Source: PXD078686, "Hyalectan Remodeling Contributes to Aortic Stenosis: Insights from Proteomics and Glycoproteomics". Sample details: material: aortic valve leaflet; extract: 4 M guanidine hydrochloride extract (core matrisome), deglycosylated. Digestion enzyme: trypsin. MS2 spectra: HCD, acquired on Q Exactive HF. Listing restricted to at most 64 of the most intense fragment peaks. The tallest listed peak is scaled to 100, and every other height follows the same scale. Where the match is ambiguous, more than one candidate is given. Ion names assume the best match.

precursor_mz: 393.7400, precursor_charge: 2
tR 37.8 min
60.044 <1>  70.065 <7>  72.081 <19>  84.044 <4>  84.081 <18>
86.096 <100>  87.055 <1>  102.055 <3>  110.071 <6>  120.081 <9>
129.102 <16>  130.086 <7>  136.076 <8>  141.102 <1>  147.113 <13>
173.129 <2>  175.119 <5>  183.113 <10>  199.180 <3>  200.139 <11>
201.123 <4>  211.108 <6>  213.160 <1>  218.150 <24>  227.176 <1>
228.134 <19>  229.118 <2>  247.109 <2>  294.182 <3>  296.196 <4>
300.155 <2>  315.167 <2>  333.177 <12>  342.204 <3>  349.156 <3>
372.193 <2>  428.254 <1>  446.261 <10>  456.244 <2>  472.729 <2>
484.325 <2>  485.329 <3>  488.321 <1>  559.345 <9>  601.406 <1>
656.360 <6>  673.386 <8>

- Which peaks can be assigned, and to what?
  147.113: y1 +K, 218.150: y2 +A, 333.177: y3 +N[Deamidated], 446.261: y4 +L, 559.345: y5 +I, 673.386: y6 +N, 228.134: b2 +LN, 129.102: y1-H2O, 130.086: y1-NH3, 201.123: y2-NH3, 315.167: y3-H2O, 428.254: y4-H2O, 656.360: y6-NH3, 211.108: b2-NH3, 200.139: a2, 199.180: int. IL-CO, 227.176: int. IL, 229.118: int. LN[Deamidated], 300.155: int. LN[Deamidated]A, 342.204: int. ILN[Deamidated], 456.244: int. NILN[Deamidated], 84.081: imm K-NH3, 86.096: imm L/I, 87.055: imm N

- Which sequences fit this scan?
  LNILN[Deamidated]AK (prob. 99%)

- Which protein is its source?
  Heparin cofactor 2 (SERPIND1, P05546), residues 126 to 132.

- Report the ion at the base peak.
  m/z: 86.096 | Ion: imm L/I | Description: the immonium ion of leucine or isoleucine

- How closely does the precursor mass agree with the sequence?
  With a calculated m/z of 393.7396, the error comes to +0.9 ppm.

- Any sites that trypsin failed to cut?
  No, none.